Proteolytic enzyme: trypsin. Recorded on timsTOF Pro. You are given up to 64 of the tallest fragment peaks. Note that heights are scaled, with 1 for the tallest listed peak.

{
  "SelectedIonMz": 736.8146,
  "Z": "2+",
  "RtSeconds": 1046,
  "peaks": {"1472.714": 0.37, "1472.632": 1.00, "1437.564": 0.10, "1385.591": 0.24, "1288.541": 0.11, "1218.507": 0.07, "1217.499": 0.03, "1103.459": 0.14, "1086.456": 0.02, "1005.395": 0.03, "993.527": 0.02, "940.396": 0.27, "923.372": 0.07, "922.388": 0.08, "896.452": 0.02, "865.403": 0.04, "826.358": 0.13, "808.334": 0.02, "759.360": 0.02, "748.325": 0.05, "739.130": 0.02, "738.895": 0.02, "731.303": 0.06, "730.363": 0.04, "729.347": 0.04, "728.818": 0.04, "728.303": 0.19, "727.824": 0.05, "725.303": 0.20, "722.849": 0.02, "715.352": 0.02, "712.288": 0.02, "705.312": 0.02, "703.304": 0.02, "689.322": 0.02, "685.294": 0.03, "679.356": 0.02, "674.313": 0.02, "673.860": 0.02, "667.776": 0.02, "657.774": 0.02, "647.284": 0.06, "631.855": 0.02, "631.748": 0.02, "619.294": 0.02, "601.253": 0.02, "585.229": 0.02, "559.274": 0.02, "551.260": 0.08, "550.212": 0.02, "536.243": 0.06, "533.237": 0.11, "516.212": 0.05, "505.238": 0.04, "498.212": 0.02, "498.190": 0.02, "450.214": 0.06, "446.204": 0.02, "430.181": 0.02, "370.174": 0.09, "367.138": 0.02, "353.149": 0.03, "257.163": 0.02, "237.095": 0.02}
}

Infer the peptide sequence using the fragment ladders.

The 2+ precursor ion, m/z 736.8146, has neutral mass 1471.615 Da.

From the C-terminus, the y series, with water plus one proton (19.018) as its origin:
y(n) 450.214: +431.196 = an unresolved gap
y(n) 551.260: +101.046 = T
y(n) 725.303: +174.043 = C(+71.04)
y(n) 826.358: +101.055 = T
y(n) 940.396: +114.038 = N
y(n) 1103.459: +163.063 = Y
y(n) 1217.499: +114.040 = N
y(n) 1288.541: +71.042 = A
y(n) 1385.591: +97.050 = P
How far from the last y ion to MH+? 87.03 = S

b ions, from the N-terminus, starting at a proton (1.007):
b(n) 370.174: +369.167 = an unresolved gap
b(n) 533.237: +163.063 = Y
b(n) 647.284: +114.047 = N
b(n) 748.325: +101.041 = T
b(n) 922.388: +174.063 = C(+71.04)

The steps fix SPANYNTC(pam)T(431.196 Da), where a mass stands for residues that they leave open.

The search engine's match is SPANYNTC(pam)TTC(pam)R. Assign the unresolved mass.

431.196 = TC(pam)R (calculated 431.195)
The peptide's calculated mass is 1471.618 Da.

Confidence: firm
Peak identities:
| m/z | ion |
|---|---|
| 1472.63 | prec |
| 940.40 | y(7) |
| 1385.59 | y(11) |
| 725.30 | y(5) |
| 728.30 | prec-NH3²⁺ |
| 1103.46 | y(8) |
| 826.36 | y(6) |
| 533.24 | b(5) |
| 1288.54 | y(10) |
| 370.17 | b(4) |
| 551.26 | y(4) |
| 922.39 | b(8) |
| 923.37 | y(7)-NH3 |
| 450.21 | y(3) |
| 731.30 | b(7)-NH3 |
| 647.28 | b(6) |
| 516.21 | b(5)-NH3 |
| 727.82 | prec-H2O²⁺ |
| 748.33 | b(7) |
| 505.24 | a(5) |
| 353.15 | b(4)-NH3 |
| 1217.50 | y(9) |
| 1005.40 | b(9)-H2O |
| 446.20 | internal PANY |
| 808.33 | y(6)-H2O |